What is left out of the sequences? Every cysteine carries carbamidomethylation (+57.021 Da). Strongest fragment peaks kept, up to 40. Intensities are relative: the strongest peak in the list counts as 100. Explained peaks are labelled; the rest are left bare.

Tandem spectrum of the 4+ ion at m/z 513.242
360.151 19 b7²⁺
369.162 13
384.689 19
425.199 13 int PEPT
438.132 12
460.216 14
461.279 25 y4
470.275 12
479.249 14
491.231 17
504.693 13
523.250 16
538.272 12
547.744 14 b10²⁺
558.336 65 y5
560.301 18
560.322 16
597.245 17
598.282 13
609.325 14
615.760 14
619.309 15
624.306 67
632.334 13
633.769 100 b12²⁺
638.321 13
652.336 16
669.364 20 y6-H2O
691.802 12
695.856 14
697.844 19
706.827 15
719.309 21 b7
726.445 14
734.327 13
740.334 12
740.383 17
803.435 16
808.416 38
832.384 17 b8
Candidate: CGGHLGHIFDDGPEPTGKR 0.90
Calculated monoisotopic mass: 2048.9487 Da; Bond coverage: 6 of 18; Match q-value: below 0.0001; Neutral mass: 2048.939 Da; Residues the ladder does not order: C1-H7, F9-D10, D11-G12, P13-E14, T16-R19

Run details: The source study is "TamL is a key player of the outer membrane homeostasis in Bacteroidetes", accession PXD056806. Species sampled: Flavobacterium johnsoniae. Recorded for this sample: medium: CYE medium. enzyme=trypsin. Instrument used: timsTOF Pro.